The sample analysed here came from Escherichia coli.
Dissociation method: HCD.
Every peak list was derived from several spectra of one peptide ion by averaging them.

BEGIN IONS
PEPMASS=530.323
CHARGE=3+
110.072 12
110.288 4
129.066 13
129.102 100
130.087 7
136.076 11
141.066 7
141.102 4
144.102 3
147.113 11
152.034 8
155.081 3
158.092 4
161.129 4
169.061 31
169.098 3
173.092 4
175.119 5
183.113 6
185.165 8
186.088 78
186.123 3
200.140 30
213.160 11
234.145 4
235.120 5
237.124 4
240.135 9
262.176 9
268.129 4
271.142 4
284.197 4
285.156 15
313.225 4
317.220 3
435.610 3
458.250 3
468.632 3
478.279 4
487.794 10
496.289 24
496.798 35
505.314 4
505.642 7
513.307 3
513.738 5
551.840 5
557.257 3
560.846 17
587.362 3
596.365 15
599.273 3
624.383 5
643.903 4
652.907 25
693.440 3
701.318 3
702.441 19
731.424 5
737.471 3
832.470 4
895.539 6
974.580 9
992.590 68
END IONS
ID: GQVLAKPGTIKPHT[Methyl]K
Assignment confidence: 0.99
PTMs: methylation on T14
Monoisotopic mass: 1587.9461 Da
Intensity explained: 82%
Bonds covered: 11 of 14
Ion assignments: 110.07 -> H immonium | 129.10 -> y1-H2O+ | 130.09 -> y1-NH3+ | 147.11 -> y1+ | 155.08 -> int(PG) | 158.09 -> a2+ | 169.06 -> b2-NH3+ | 185.17 -> int(VL-CO) | 186.09 -> b2+ | 200.14 -> int(AK) | 213.16 -> int(VL) | 235.12 -> int(PH) | 240.14 -> y4-NH3++ | 262.18 -> y2+ | 268.13 -> b3-NH3+ | 284.20 -> int(VLA) | 285.16 -> b3+ | 313.23 -> int(LAK) | 435.61 -> y12+++ | 468.63 -> y13+++ | 478.28 -> y4-H2O+ | 487.79 -> y9-H2O++ | 496.29 -> y4+ | 496.80 -> y9++ | 551.84 -> y10-H2O++ | 560.85 -> y10++ | 596.37 -> y11++ | 624.38 -> y5+ | 643.90 -> y12-H2O++ | 652.91 -> y12++ | 693.44 -> y13-H2O++ | 702.44 -> y13++ | 737.47 -> y6+ | 895.54 -> y8+ | 974.58 -> y9-H2O+ | 992.59 -> y9+